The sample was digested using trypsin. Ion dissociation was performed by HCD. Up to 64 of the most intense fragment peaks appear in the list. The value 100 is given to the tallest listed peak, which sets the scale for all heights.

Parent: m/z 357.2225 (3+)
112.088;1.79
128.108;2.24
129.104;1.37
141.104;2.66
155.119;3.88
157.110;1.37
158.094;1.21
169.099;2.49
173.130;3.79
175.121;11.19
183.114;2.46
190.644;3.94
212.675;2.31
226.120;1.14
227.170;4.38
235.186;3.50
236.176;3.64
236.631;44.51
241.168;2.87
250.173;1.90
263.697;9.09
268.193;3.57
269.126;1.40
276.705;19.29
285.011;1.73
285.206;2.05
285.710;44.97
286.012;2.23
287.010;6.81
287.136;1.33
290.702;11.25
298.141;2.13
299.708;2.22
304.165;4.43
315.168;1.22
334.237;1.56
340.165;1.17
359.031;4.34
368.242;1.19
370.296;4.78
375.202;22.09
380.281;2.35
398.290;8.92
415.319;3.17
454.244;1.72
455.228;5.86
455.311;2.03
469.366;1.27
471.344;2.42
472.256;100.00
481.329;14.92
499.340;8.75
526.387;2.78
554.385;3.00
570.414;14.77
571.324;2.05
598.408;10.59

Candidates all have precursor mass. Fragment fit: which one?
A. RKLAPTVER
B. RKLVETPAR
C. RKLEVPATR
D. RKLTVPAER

D, sequence RKLTVPAER. Matched b and y ions by option: 4 for A, 3 for B, 3 for C and 12 for D.

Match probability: 0.99
Fragment ions: 112.088 (R-17 immonium), 141.104 (PA-28 internal), 157.110 (y1-18), 158.094 (y1-17), 169.099 (PA internal), 175.121 (y1), 190.644 (b3-18^2+), 236.631 (y4^2+), 241.168 (b4-18^2+), 250.173 (b4^2+), 285.206 (b2), 287.136 (y2-17), 290.702 (b5-18^2+), 298.141 (PAE internal), 299.708 (b5^2+), 304.165 (y2), 370.296 (a3), 375.202 (y3), 380.281 (b3-18), 398.290 (b3), 454.244 (y4-18), 455.228 (y4-17), 471.344 (a4), 472.256 (y4), 481.329 (b4-18), 499.340 (b4), 570.414 (a5), 571.324 (y5), 598.408 (b5)